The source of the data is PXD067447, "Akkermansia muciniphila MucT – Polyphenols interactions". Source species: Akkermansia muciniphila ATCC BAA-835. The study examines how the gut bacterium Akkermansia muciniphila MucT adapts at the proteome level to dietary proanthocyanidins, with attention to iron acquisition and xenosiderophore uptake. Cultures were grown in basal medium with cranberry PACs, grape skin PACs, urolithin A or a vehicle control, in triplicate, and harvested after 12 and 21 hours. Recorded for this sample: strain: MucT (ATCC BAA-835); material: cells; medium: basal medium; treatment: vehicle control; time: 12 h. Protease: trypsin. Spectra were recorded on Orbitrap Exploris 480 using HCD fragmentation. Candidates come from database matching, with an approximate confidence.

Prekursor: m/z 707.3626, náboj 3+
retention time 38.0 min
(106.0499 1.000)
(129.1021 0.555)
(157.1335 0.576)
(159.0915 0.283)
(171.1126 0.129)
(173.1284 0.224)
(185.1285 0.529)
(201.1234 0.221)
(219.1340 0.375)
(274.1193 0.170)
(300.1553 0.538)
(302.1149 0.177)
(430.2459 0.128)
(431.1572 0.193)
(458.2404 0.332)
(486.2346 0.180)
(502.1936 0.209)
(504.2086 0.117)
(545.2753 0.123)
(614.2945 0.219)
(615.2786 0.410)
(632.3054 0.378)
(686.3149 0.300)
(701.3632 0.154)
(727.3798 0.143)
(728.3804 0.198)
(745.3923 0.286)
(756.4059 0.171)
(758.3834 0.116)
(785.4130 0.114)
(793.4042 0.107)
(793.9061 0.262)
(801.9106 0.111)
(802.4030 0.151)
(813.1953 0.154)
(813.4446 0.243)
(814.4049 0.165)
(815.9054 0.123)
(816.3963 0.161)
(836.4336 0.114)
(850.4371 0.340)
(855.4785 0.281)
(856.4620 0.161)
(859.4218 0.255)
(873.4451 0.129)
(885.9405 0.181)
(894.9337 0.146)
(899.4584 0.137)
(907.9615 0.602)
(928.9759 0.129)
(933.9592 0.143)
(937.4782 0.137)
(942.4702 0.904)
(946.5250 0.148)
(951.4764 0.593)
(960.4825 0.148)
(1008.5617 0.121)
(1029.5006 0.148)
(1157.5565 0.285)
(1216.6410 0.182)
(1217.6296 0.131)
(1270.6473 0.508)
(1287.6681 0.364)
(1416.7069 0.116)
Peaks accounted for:
y1 +S	106.0499
y2 +L	219.1340
y8	850.4371
b2 +LA	185.1285
b3 +D	300.1553
b4 +W	486.2346
b5 +E	615.2786
b6 +A	686.3149
b7 +K	814.4049
b8 +Q	942.4702
b9 +S	1029.5006
b10 +Q	1157.5565
b11 +L	1270.6473
b13++ +KG	728.3804
b14++ +M	793.9061
b16++ +LD	907.9615
b17++ +S	951.4764
y2-H2O	201.1234
a2	157.1335
a4	458.2404
prec-H2O+++	701.3632
internal DW-CO	274.1193
internal DW	302.1149
internal LKGM	430.2459
internal DWE	431.1572
internal ADWE	502.1936
imm W	159.0915
Top candidate: LADWEAKQSQLKGMLDSLS 99%
Modifications: none; Formula: C92H150N24O31S; Error: +1.9 ppm; Backbone bonds with an ion: 15 of 18; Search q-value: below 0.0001; Protein match: Valine--tRNA ligase (valS, B2UMS7); Location: 872-890; Protein's organism: Akkermansia muciniphila; Neutral mass: 2119.066 Da; Order not shown by the fragments: L1-A2, K12-G13, L15-D16